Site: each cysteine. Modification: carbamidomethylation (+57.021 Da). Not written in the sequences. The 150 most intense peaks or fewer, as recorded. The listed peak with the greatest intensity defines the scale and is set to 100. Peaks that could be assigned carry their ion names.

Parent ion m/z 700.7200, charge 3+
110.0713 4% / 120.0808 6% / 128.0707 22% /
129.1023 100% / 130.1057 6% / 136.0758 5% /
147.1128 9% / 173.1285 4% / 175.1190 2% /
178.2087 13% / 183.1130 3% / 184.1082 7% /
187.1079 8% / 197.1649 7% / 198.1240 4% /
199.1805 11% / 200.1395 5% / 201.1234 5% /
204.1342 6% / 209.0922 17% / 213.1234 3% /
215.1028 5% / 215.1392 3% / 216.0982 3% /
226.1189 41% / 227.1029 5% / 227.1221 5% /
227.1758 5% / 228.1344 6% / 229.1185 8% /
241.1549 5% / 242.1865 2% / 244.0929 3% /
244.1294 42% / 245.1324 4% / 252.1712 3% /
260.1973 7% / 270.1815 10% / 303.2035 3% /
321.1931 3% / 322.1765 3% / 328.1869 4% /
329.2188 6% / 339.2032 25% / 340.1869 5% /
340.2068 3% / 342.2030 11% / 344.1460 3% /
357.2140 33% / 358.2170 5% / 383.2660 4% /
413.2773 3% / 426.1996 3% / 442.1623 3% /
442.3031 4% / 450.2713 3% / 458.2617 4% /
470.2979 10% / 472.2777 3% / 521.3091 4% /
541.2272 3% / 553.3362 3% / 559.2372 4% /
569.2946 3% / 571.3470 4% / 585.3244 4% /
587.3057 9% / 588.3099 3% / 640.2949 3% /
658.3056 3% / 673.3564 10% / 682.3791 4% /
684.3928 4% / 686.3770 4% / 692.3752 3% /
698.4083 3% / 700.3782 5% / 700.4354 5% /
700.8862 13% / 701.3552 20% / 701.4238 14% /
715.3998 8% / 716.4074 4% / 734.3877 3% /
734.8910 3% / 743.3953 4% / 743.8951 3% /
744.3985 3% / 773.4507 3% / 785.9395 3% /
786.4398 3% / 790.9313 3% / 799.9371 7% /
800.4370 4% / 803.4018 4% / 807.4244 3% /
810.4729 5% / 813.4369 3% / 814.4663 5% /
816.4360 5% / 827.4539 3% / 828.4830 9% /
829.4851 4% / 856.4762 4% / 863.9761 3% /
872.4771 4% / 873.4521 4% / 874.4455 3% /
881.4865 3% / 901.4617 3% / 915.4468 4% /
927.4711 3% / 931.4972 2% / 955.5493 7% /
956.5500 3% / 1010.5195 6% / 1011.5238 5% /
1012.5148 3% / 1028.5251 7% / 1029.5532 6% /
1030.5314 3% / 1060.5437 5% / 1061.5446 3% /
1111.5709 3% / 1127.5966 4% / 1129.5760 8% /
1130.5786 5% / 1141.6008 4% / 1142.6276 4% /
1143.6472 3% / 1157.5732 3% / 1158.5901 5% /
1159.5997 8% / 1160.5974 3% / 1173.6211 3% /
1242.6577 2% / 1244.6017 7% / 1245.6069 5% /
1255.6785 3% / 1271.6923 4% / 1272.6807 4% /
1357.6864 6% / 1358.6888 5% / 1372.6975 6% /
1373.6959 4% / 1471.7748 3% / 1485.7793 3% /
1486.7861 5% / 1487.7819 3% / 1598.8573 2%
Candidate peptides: none found
Observed mass: 2099.138 Da

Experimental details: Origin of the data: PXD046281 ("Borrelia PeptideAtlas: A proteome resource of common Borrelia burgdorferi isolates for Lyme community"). Species of origin: Borreliella burgdorferi. The sample: run type: fraction series; strain: B31-5A4; extract: total proteome, high pH reversed-phase fractionation; fraction: fraction 9.